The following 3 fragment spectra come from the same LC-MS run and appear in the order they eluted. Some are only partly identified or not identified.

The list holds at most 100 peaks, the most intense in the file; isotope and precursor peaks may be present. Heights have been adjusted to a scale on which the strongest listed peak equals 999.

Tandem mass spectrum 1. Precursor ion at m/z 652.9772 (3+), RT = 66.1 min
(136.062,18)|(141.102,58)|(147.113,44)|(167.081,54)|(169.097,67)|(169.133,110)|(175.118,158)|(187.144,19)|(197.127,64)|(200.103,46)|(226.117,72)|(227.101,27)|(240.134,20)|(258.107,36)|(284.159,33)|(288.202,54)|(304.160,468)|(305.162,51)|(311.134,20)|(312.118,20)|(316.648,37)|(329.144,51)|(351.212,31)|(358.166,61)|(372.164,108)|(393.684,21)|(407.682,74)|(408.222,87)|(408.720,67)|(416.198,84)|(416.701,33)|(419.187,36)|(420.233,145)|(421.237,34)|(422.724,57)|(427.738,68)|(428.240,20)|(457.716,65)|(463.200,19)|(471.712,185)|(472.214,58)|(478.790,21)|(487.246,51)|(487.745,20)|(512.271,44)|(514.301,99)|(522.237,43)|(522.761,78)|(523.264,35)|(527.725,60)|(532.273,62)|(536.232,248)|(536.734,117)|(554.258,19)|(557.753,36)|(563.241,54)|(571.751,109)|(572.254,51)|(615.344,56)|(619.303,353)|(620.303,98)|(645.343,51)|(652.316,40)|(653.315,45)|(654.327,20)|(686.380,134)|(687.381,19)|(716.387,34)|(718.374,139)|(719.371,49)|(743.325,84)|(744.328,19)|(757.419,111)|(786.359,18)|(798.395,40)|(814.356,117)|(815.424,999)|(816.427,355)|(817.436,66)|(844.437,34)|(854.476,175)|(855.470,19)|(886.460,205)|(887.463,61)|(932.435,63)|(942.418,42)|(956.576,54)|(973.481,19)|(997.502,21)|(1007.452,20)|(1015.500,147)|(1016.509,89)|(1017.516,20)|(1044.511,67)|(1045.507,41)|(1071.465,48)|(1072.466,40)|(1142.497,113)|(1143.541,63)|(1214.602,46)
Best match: PPRS(+79.97)PQAQEAPVSIDER (99%)
Intensity explained: 78%
Backbone bonds with an ion: 12 of 16
What each peak is: 175.118 = y1 | 304.160 = y2 | 419.187 = y3 | 532.273 = y4 | 619.303 = y5 | 718.374 = y6 | 815.424 = y7 | 886.460 = y8 | 1015.500 = y9 | 1214.602 = y11 | 351.212 = b3 | 743.325 = b6 | 372.164 = b6++ | 814.356 = b7 | 407.682 = b7++ | 942.418 = b8 | 471.712 = b8++ | 1071.465 = b9 | 536.232 = b9++ | 1142.497 = b10 | 571.751 = b10++ | 798.395 = y7-NH3 | 997.502 = y9-H2O | 420.233 = b4-H3PO4 | 645.343 = b6-H3PO4 | 716.387 = b7-H3PO4 | 844.437 = b8-H3PO4 | 422.724 = b8-H3PO4++ | 463.200 = b8-NH3++ | 973.481 = b9-H3PO4 | 487.246 = b9-H3PO4++ | 527.725 = b9-NH3++ | 1044.511 = b10-H3PO4 | 522.761 = b10-H3PO4++ | 563.241 = b10-NH3++ | 786.359 = a7 | 141.102 = internal AP-CO | 169.097 = internal AP | 169.133 = internal PV-CO | 197.127 = internal PV | 200.103 = internal QA | 226.117 = internal PQ | 258.107 = internal QE | 284.159 = internal PVS | 311.134 = internal AQE-H2O | 329.144 = internal AQE | 512.271 = internal PVSID | 554.258 = internal PQAQE | 305.162 = y2 isotope | 421.237 = b4-H3PO4 isotope | 472.214 = b8++ isotope | 487.745 = b9-H3PO4++ isotope | 523.264 = b10-H3PO4++ isotope | 536.734 = b9++ isotope | 572.254 = b10++ isotope | 620.303 = y5 isotope | 719.371 = y6 isotope | 744.328 = b6 isotope | 816.427 = y7 isotope | 817.436 = y7 2nd isotope | 887.463 = y8 isotope | 1016.509 = y9 isotope | 1017.516 = y9 2nd isotope | 1045.507 = b10-H3PO4 isotope | 1072.466 = b9 isotope

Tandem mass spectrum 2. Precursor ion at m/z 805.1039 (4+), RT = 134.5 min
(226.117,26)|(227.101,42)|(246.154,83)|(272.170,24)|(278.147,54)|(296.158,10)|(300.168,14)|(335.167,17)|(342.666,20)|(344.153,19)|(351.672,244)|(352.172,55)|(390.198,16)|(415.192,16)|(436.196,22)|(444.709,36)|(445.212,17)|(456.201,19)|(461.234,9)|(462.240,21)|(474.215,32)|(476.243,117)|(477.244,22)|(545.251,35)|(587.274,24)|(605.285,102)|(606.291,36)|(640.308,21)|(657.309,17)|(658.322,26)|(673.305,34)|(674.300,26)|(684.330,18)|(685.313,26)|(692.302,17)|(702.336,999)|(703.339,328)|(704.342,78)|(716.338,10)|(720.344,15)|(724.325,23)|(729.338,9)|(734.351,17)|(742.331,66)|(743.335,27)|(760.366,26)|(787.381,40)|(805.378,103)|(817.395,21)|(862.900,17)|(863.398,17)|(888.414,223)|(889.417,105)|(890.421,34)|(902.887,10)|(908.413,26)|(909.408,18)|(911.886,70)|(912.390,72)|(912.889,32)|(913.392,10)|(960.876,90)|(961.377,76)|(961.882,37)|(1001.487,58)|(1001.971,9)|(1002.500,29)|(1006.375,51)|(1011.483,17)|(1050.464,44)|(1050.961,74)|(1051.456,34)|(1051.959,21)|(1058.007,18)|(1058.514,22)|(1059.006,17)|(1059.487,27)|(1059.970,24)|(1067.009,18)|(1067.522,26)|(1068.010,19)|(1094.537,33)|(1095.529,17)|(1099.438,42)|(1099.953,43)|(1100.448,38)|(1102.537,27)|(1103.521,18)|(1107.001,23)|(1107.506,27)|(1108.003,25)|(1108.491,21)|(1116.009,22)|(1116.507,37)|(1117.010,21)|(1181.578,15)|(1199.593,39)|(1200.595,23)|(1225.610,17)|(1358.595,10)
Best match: SEKEAQS(+79.97)PS(+79.97)PPHPISMGPPTLWPETEAR isolated at M+1 (65%); alternatively SEKEAQS(+79.97)PSPPHPIS(+79.97)MGPPTLWPETEAR isolated at M+1 (30%)
What each peak is, assuming the first: 246.154 = y2 | 476.243 = y4 | 605.285 = y5 | 702.336 = y6 | 351.672 = y6++ | 888.414 = y7 | 444.709 = y7++ | 1001.487 = y8 | 1102.537 = y9 | 1199.593 = y10 | 474.215 = b4 | 545.251 = b5 | 673.305 = b6 | 960.876 = b17++ | 587.274 = y5-H2O | 684.330 = y6-H2O | 685.313 = y6-NH3 | 342.666 = y6-H2O++ | 436.196 = y7-NH3++ | 1181.578 = y10-H2O | 640.308 = y11-NH3++ | 734.351 = y13-NH3++ | 456.201 = b4-H2O | 742.331 = b7-H3PO4 | 1006.375 = b9-H3PO4 | 911.886 = b17-H3PO4++ | 1099.438 = b20-H2O++ | 1116.009 = b21-H3PO4++ | 227.101 = internal PE | 278.147 = internal PPT-H2O | 296.158 = internal PPT | 300.168 = internal LW | 352.172 = y6++ isotope | 445.212 = y7++ isotope | 477.244 = y4 isotope | 606.291 = y5 isotope | 703.339 = y6 isotope | 704.342 = y6 2nd isotope | 743.335 = b7-H3PO4 isotope | 889.417 = y7 isotope | 890.421 = y7 2nd isotope | 912.390 = b17-H3PO4++ isotope | 912.889 = b17-H3PO4++ 2nd isotope | 913.392 = b17-H3PO4++ 3rd isotope | 961.377 = b17++ isotope | 961.882 = b17++ 2nd isotope | 1116.507 = b21-H3PO4++ isotope | 1117.010 = b21-H3PO4++ 2nd isotope | 1200.595 = y10 isotope

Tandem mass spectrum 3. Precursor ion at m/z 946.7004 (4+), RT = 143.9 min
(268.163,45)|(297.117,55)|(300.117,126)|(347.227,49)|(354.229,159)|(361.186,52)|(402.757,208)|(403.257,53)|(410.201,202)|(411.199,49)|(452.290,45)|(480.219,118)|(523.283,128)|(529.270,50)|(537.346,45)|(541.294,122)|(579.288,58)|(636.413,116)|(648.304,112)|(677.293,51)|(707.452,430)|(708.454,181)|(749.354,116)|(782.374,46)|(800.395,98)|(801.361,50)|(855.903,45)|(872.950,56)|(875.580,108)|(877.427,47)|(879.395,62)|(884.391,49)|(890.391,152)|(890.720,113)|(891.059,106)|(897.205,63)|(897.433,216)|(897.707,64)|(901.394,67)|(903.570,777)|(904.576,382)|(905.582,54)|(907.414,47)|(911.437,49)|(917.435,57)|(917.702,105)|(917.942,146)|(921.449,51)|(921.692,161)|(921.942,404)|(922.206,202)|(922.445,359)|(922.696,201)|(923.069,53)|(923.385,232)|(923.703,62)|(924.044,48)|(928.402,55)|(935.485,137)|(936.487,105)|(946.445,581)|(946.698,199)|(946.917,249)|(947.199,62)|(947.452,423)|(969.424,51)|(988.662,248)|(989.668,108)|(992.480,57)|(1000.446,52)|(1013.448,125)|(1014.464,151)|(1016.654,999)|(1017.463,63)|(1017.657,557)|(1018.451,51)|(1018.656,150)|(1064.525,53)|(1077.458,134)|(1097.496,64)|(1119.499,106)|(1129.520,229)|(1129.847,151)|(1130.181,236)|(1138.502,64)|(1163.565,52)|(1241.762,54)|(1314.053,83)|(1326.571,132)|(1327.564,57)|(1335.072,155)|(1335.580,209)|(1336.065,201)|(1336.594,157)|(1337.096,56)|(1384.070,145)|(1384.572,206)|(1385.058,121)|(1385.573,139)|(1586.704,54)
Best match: RPGIIVAPVLPGAYQQSHSQGYGYMHQTS(+79.97)VSSMR isolated at M+1 (50%); alternatively RPGIIVAPVLPGAYQQSHS(+79.97)QGYGYMHQTSVSSMR isolated at M+1 (15%); alternatively RPGIIVAPVLPGAYQQSHSQGYGYMHQT(+79.97)SVSSMR isolated at M+1 (5%)
What each peak is, assuming the first: 480.219 = y4 | 579.288 = y5 | 1384.070 = y24++ | 537.346 = b5 | 636.413 = b6 | 707.452 = b7 | 354.229 = b7++ | 402.757 = b8++ | 903.570 = b9 | 452.290 = b9++ | 1016.654 = b10 | 1241.762 = b13 | 648.304 = y6-H3PO4 | 749.354 = y7-H3PO4 | 1014.464 = y9-H3PO4 | 969.424 = y17-H3PO4++ | 1335.072 = y24-H3PO4++ | 875.580 = a9 | 988.662 = a10 | 946.445 = parent++++ | 268.163 = internal PGI | 403.257 = b8++ isotope | 708.454 = b7 isotope | 904.576 = b9 isotope | 905.582 = b9 2nd isotope | 946.698 = parent++++ isotope | 989.668 = a10 isotope | 1017.657 = b10 isotope | 1018.656 = b10 2nd isotope | 1335.580 = y24-H3PO4++ isotope | 1384.572 = y24++ isotope

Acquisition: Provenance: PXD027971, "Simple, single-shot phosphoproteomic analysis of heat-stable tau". Organisms in this study: Macaca mulatta and Rattus norvegicus. Experimental condition: material: dorsolateral prefrontal cortex; time: 25.3 years of age; age group: aged; extract: heat-stable fraction, TiO2 phosphopeptide enrichment. Peptides were produced with trypsin as the protease. Instrument used: Q Exactive.